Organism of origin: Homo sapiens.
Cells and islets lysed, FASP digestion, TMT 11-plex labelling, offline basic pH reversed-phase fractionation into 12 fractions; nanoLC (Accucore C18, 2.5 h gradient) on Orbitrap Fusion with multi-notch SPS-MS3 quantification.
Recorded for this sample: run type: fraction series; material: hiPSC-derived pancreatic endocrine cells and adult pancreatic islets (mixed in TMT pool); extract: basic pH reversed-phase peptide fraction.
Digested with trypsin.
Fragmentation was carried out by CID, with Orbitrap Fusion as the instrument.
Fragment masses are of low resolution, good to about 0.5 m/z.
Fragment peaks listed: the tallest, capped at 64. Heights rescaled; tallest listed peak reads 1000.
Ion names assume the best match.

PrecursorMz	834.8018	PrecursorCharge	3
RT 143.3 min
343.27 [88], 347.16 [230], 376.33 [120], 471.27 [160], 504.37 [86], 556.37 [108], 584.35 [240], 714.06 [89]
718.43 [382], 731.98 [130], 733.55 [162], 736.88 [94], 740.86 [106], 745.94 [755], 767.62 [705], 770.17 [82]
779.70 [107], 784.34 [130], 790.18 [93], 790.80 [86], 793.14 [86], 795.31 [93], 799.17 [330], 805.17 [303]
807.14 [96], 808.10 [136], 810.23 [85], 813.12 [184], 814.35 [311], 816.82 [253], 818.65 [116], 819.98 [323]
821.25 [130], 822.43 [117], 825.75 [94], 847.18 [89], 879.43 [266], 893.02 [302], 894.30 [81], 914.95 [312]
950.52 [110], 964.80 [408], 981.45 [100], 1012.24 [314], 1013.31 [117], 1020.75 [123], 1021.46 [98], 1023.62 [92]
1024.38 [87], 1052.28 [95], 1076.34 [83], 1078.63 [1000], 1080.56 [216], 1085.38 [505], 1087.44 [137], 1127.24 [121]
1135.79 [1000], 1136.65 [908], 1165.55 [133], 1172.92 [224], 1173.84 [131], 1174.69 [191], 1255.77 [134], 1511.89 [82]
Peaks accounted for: y3 = 347.16, y12++ = 714.06, y15++ = 893.02, y16++ = 950.52, y18++ = 1080.56, b1 = 343.27, b4 = 718.43, b9++ = 745.94, b12++ = 879.43, b13++ = 914.95, b14++ = 964.80, b15++ = 1021.46, b16++ = 1078.63, b9-H2O++ = 736.88, b17-H2O++ = 1127.24, b15-H2O++ or y10 = 1012.24
Possible peptides:
- (tmt)-LLFDETQGK(tmt)PAVAVIDN(deam)GR, probability 95%
Molecular formula: C106[13C]8H186N26[15N]2O34; Precursor mass error: -2.4 ppm; Matched intensity: 34%; Bonds covered: 10 of 18; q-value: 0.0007; From protein: Structural maintenance of chromosomes flexible hinge domain-containing protein 1 (SMCHD1, A6NHR9); Precursor neutral mass: 2501.384 Da